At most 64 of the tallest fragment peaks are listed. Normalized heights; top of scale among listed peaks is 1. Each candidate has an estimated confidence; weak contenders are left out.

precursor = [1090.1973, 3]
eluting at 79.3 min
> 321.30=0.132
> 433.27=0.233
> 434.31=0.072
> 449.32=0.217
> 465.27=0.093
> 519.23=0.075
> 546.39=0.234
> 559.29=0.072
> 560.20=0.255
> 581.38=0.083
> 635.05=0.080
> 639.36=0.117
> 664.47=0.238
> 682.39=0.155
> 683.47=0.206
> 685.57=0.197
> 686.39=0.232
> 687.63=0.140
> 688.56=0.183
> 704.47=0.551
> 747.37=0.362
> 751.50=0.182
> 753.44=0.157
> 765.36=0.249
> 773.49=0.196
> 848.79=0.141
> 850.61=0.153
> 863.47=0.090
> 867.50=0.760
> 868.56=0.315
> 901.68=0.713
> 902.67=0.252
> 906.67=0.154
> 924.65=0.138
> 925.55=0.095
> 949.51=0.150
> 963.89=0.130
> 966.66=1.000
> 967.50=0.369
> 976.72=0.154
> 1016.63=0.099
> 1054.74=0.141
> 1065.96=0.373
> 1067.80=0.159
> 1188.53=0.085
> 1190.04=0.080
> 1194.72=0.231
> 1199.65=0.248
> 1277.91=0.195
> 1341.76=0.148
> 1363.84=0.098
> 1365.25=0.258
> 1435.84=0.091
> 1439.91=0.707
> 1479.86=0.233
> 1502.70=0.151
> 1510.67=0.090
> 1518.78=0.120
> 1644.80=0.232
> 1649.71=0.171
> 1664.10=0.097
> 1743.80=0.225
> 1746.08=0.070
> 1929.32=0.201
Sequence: [iTRAQ8plex]-QLIIEDPYYGNDSDFEVVYQQC[Carbamidomethyl]LR
Assignment confidence: highly likely, 90%
Competing matches: none close
Modified residues: an iTRAQ 8-plex tag on the N-terminus and carbamidomethylation on C22; Calculated monoisotopic mass: 3267.5701 Da; Intensity explained: 47%; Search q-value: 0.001; Neutral mass: 3267.570 Da; Residues the ladder does not order: I3-E5, P7-Y9, G10-D12, S13-D14, E16-V17, Q20-R24
Explained peaks: 433.27 b_1 | 546.39 b_2 | 559.29 y_4-NH3 | 686.39 y_5-H2O | 704.47 y_5 | 863.47 b_12^2+ | 867.50 y_6 | 868.56 y_6 13C | 901.68 b_5 | 902.67 b_5 13C | 906.67 y_15-H2O^2+ | 949.51 y_7-NH3 | 966.66 y_7 | 967.50 y_7 13C | 1016.63 b_6 | 1194.72 y_9 | 1341.76 y_10 | 1439.91 b_9 | 1479.86 b_10-NH3

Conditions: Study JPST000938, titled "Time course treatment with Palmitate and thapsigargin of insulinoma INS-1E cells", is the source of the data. Organism: Rattus rattus. enzyme=trypsin. The fragmentation method was CID, and the measurements were made on LTQ Orbitrap Velos. MS2 resolution: low (0.5 m/z tolerance).